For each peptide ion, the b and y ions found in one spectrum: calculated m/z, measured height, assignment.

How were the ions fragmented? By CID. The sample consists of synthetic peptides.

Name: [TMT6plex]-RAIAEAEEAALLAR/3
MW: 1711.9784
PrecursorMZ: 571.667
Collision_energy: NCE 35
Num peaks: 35
175.119 50 y1+
193.639 20 b1++
229.158 30 b2++
246.156 50 y2+
285.700 30 b3++
307.703 80 y6++
321.218 80 b4++
359.240 110 y3+
372.224 30 y7++
385.740 310 b5++
386.271 160 b1+
421.258 210 b6++
457.308 20 b2+
472.324 310 y4+
485.780 749 b7++
536.785 190 y10++
543.361 380 y5+
550.301 919 b8++
585.819 440 b9++
614.398 480 y6+
621.338 999 b10++
641.430 40 b4+
664.364 40 y13++
677.880 589 b11++
734.422 280 b12++
743.441 390 y7+
769.941 70 b13++
770.472 150 b5+
841.509 60 b6+
872.484 130 y8+
943.521 140 y9+
970.552 60 b7+
1072.563 20 y10+
1099.594 20 b8+
1241.669 20 b10+

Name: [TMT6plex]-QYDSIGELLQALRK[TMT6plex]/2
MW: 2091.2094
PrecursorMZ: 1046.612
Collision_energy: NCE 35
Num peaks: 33
358.229 110 b1+
376.276 180 y1+
521.292 80 b2+
532.377 50 y2+
535.866 30 y7++
600.387 20 y8++
628.898 50 y9++
636.319 849 b3+
645.461 50 y3+
716.498 110 y4+
723.351 170 b4+
728.956 759 y11++
786.470 40 y12++
836.435 180 b5+
844.557 120 y5+
858.978 170 b13++
868.001 300 y13++
893.457 80 b6+
957.641 150 y6+
1022.499 260 b7+
1070.725 250 y7+
1135.583 140 b8+
1199.767 80 y8+
1248.667 130 b9+
1256.789 350 y9+
1369.873 90 y10+
1376.726 90 b10+
1447.763 70 b11+
1456.905 999 y11+
1560.847 50 b12+
1571.932 120 y12+
1716.948 140 b13+
1734.995 190 y13+

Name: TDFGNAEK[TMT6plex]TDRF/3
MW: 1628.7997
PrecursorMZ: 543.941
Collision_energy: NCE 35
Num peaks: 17
217.082 120 b2+
322.187 70 y2+
364.150 50 b3+
421.172 20 b4+
437.214 40 y3+
448.264 180 y5++
512.785 410 y6++
535.215 40 b5+
548.303 140 y7++
597.304 20 b9++
605.325 260 y8++
633.836 440 y9++
654.817 30 b10++
707.370 999 y10++
732.868 50 b11++
735.294 10 b7+
764.883 90 y11++

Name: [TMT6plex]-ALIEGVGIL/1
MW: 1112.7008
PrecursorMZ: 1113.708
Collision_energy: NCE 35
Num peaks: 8
414.291 130 b2+
527.375 200 b3+
656.418 360 b4+
713.440 400 b5+
812.508 609 b6+
813.508 30 y8+
869.529 689 b7+
982.613 999 b8+

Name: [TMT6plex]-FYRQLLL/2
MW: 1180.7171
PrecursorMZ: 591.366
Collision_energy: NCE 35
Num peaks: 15
245.186 70 y2+
358.270 10 y3+
377.239 100 b1+
403.250 10 y6++
412.734 280 b4++
469.276 709 b5++
486.329 10 y4+
525.819 999 b6++
540.302 110 b2+
642.430 50 y5+
696.403 160 b3+
805.493 180 y6+
824.462 30 b4+
937.546 110 b5+
1050.630 40 b6+

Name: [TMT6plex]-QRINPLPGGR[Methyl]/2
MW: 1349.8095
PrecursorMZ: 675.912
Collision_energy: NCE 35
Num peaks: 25
189.135 20 y1+
246.156 20 y2+
303.178 30 y3+
358.229 130 b1+
362.709 40 y7++
400.230 360 y4+
419.758 140 b5++
476.301 529 b6++
497.301 260 y9++
513.314 70 y5+
514.330 280 b2+
524.827 140 b7++
553.338 150 b8++
581.848 190 b9++
610.367 609 y6+
627.414 170 b3+
724.410 569 y7+
741.457 440 b4+
837.494 549 y8+
838.510 260 b5+
951.594 999 b6+
993.595 40 y9+
1048.646 50 b7+
1105.668 70 b8+
1162.689 410 b9+

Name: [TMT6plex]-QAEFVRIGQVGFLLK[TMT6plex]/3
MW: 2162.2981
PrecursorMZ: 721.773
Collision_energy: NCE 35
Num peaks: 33
358.229 184 b1+
375.260 26 y4++
376.276 421 y1+
403.771 26 y5++
429.266 79 b2+
453.305 26 y6++
480.777 210 b6++
489.360 394 y2+
537.319 53 b7++
558.308 315 b3+
565.830 53 b8++
602.444 289 y3+
629.859 237 b9++
679.393 210 b10++
680.437 158 y10++
705.377 289 b4+
707.904 315 b11++
729.972 79 y11++
749.512 131 y4+
781.438 342 b12++
803.506 579 y12++
804.445 184 b5+
806.534 421 y5+
837.980 421 b13++
868.027 263 y13++
894.522 210 b14++
903.546 999 y14++
905.602 105 y6+
960.546 53 b6+
1033.661 26 y7+
1073.630 26 b7+
1090.682 105 y8+
1203.766 79 y9+

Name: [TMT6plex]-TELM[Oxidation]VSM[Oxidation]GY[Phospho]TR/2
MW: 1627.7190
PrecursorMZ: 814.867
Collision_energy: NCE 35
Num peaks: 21
276.167 80 y2+
331.218 210 b1+
455.180 20 y7++
460.260 999 b2+
519.196 50 y3+
528.698 40 y8++
573.345 829 b3+
576.218 529 y4+
649.761 20 y10++
720.380 909 b4+
723.253 290 y5+
819.448 300 b5+
906.480 470 b6+
909.354 569 y7+
1053.516 240 b7+
1056.389 360 y8+
1110.537 50 b8+
1169.473 549 y9+
1298.516 130 y10+
1353.567 160 b9+
1454.615 150 b10+

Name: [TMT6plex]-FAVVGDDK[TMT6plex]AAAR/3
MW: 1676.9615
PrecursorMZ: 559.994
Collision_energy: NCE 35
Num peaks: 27
175.119 70 y1+
246.156 20 y2+
317.193 20 y3+
373.248 799 y5++
377.239 110 b1+
388.230 30 y4+
430.761 999 y6++
448.276 120 b2+
488.275 50 y7++
516.785 70 y8++
547.344 220 b3+
566.320 30 y9++
615.854 100 y10++
645.877 150 b8++
646.413 230 b4+
651.372 300 y11++
681.395 270 b9++
703.434 90 b5+
716.914 420 b10++
745.488 60 y5+
752.432 470 b11++
818.461 320 b6+
860.515 20 y6+
933.488 230 b7+
975.542 10 y7+
1032.564 30 y8+
1131.632 20 y9+

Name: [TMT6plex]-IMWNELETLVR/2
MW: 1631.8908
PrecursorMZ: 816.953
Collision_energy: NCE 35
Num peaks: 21
274.187 30 y2+
343.254 529 b1+
387.271 50 y3+
430.248 10 y7++
474.295 470 b2+
487.269 20 y8++
488.319 599 y4+
617.362 110 y5+
660.374 230 b3+
730.446 509 y6+
774.417 230 b4+
859.488 150 y7+
903.460 669 b5+
973.531 350 y8+
1016.544 250 b6+
1145.586 599 b7+
1159.611 619 y9+
1246.634 170 b8+
1290.651 999 y10+
1359.718 120 b9+
1458.786 260 b10+

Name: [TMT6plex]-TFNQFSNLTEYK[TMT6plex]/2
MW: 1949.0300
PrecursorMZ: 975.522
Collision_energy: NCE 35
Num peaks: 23
331.218 170 b1+
376.276 380 y1+
478.286 190 b2+
539.339 999 y2+
592.329 390 b3+
615.832 20 y8++
668.382 410 y3+
720.388 709 b4+
769.429 809 y4+
867.456 559 b5+
882.513 370 y5+
954.488 589 b6+
996.556 340 y6+
1068.531 519 b7+
1083.588 899 y7+
1181.615 529 b8+
1230.657 659 y8+
1282.663 280 b9+
1358.715 240 y9+
1411.706 689 b10+
1472.758 260 y10+
1574.769 290 b11+
1619.827 260 y11+

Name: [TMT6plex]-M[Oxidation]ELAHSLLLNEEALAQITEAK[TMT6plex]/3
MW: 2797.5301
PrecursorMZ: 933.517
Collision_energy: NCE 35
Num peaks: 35
376.276 483 y1+
377.206 97 b1+
447.313 354 y2+
457.734 64 b6++
570.818 97 b8++
576.355 226 y3+
587.356 580 y9++
627.360 161 b9++
677.403 644 y4+
684.381 97 b10++
690.369 32 b4+
748.903 193 b11++
773.420 32 y12++
790.487 322 y5+
813.424 258 b12++
827.428 32 b5+
829.962 32 y13++
848.943 483 b13++
905.485 999 b14++
914.460 161 b6+
918.546 451 y6+
941.003 97 b15++
989.583 354 y7+
1005.032 580 b16++
1027.544 64 b7+
1061.574 870 b17++
1102.667 226 y8+
1112.098 258 b18++
1140.628 32 b8+
1173.704 129 y9+
1176.620 709 b19++
1211.673 64 y20++
1212.138 902 b20++
1253.713 32 b9+
1302.747 32 y10+

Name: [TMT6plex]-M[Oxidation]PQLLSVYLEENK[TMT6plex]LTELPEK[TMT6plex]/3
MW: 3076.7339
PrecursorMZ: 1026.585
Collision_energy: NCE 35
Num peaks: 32
376.276 110 y1+
377.206 110 b1+
602.371 400 y3+
708.447 40 y8++
715.455 180 y4+
765.469 160 y9++
828.485 50 b5+
829.990 90 y10++
844.498 60 y5+
894.511 100 y11++
915.517 10 b6+
945.545 120 y6+
951.053 40 y12++
1010.563 90 b13++
1014.586 20 b7+
1032.585 50 y13++
1058.630 80 y7+
1067.105 60 b14++
1082.119 20 y14++
1117.629 30 b15++
1125.635 140 y15++
1177.649 20 b8+
1182.177 400 y16++
1238.719 460 y17++
1290.733 10 b9+
1351.740 999 b19++
1415.887 40 y8+
1419.776 30 b10+
1529.930 20 y9+
1548.818 20 b11+
1658.973 10 y10+
1662.861 10 b12+